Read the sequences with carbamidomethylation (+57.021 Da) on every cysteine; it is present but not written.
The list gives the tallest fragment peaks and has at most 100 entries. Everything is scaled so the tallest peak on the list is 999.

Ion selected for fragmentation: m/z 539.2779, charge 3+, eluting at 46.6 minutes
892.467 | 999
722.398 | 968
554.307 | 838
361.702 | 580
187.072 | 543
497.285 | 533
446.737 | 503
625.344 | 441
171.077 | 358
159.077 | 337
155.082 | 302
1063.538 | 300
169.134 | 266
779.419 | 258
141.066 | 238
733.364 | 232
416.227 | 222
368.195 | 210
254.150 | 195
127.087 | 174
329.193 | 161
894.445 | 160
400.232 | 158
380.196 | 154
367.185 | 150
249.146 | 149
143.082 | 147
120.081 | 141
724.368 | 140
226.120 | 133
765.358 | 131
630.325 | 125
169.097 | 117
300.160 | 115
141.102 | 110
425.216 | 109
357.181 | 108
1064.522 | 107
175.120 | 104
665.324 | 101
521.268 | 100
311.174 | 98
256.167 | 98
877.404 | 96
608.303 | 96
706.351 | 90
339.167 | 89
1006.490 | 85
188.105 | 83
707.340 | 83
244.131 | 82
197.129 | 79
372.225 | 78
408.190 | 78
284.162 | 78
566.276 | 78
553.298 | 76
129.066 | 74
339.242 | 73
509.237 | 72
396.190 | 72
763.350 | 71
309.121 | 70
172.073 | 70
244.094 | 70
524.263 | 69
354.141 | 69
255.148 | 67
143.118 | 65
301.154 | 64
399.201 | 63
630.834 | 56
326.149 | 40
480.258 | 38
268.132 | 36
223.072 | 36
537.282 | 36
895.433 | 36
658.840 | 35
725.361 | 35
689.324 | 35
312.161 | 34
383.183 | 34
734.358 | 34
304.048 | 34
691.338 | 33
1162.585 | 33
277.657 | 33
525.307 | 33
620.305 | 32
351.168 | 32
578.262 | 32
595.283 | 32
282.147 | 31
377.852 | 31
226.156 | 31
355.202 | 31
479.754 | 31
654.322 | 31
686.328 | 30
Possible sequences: {"GELGPVGNP[+15.9949]GPAGPAGPR": "90%"}
Modified residues: oxidation on P9; Chemical formula: C69H110N22O23; Intensity explained: 72%; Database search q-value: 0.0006; Protein's organism: Mus musculus; Residues the ladder does not order: G1-E2, P5-V6, G7-N8, G16-P17
Assigned peaks:
  892.467 y10
  722.398 y8
  554.307 y6
  361.702 y8++
  187.072 b2
  497.285 y5
  446.737 y10++
  625.344 y7
  171.077 internal P[+15.9949]G
  159.077 a2
  155.082 internal GP
  1063.538 y12
  169.134 internal PV-CO
  779.419 y9
  368.195 internal PVGN
  254.150 internal GPV
  127.087 internal GP-CO
  329.193 y3
  400.232 y4
  249.146 y5++
  143.082 internal P[+15.9949]G-CO
  724.368 b8
  226.120 internal GPA
  630.325 y14++
  169.097 internal PA
  300.160 b3
  141.102 internal PA-CO
  357.181 b4
  175.120 y1
  311.174 internal GPVG
  877.404 b10-NH3
  706.351 b8-H2O
  339.167 b4-H2O
  707.340 b8-NH3
  197.129 internal PV
  553.298 b6
  129.066 internal AG
  396.190 internal P[+15.9949]GPAG
  172.073 internal GN
  255.148 y2-NH3
  480.258 y5-NH3
  268.132 internal P[+15.9949]GP
  537.282 y6-NH3
  658.840 y15++
  277.657 y6++
  525.307 a6
  282.147 b3-H2O

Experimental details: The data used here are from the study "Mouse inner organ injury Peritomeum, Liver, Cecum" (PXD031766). The specimen is from Mus musculus. Sample details: strain: C57BL/6J; genotype: wild type; material: peritoneum; site: original labeled patch; treatment: surface matrix labeling with NHS-biotin and distant injury; time: 24 hours post injury; extract: streptavidin pulldown of biotin-labeled matrix. Peptides were produced with trypsin as the protease. Data were collected with HCD fragmentation on Q Exactive HF.